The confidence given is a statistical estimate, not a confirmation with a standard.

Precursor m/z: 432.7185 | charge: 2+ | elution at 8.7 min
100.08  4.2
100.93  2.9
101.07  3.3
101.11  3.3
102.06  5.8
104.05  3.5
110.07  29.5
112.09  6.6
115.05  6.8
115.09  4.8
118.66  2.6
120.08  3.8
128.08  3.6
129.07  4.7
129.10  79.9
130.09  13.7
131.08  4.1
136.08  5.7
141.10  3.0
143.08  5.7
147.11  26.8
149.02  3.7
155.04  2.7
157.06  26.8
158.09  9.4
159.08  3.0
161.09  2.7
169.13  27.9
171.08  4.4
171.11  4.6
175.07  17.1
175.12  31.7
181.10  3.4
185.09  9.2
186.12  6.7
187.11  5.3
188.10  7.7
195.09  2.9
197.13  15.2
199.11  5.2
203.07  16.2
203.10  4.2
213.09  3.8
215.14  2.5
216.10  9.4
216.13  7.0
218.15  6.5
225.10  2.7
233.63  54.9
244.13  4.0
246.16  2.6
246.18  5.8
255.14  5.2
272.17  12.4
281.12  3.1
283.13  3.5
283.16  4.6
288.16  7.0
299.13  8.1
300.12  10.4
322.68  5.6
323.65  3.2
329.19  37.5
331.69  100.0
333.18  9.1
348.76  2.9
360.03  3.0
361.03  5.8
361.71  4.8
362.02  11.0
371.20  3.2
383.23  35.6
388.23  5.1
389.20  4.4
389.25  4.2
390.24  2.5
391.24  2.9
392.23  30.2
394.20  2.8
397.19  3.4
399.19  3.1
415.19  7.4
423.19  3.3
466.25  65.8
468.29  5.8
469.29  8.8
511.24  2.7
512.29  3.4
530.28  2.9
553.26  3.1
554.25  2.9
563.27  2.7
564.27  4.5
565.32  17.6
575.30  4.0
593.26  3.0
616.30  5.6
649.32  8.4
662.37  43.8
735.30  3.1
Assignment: SDPVHGPR, probability 0.99
Mods: none
Explained intensity: 50%
Backbone bonds with an ion: 7 of 7
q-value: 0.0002
Protein: Succinate dehydrogenase subunit 6, mitochondrial (AXG93_868s1560, A0A176VL72)
Residues: 55-62
Organism: Marchantia polymorpha
Order not fixed by the main ion series: none
Interpreted peaks: 331.69 [y6++], 466.25 [y4], 233.63 [y4++], 662.37 [y6], 329.19 [y3], 175.12 [y1], 110.07 [imm(H)], 169.13 [PV-CO internal], 565.32 [y5], 175.07 [a2], 203.07 [b2], 197.13 [PV internal], 272.17 [y2], 300.12 [b3], 158.09 [y1-NH3], 185.09 [DP-CO internal], 112.09 [imm(R-NH3)], 255.14 [y2-NH3], 283.16 [y5++], 389.20 [y7++], 213.09 [DP internal], 399.19 [b4], 195.09 [HG internal]

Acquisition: organism=Marchantia polymorpha. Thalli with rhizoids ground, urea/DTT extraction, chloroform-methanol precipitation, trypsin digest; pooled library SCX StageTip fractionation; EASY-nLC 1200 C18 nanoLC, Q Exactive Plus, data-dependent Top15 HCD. Sample conditions: run type: fraction series; material: thallus with rhizoids; pooled conditions: Tak-1, Tak-2, Mpfer-1, Mpmri-1; extract: strong cation exchange fractionation; fraction: SCX fraction 7. Peptides were produced with trypsin as the protease. Acquired on Q Exactive Plus with HCD.